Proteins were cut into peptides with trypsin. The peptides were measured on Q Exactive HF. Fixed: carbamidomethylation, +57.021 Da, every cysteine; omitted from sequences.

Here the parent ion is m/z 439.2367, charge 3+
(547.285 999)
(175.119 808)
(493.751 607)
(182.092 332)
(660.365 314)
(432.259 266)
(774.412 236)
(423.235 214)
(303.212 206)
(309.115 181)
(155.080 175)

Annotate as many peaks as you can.
547.285 y4 | 175.119 y1 | 493.751 y8-NH3++ | 182.092 b2-H2O | 660.365 y5 | 432.259 y3 | 774.412 y6 | 423.235 b4-H2O | 303.212 y2

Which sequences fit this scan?
1. QAIQTNLDEKR, probability 99%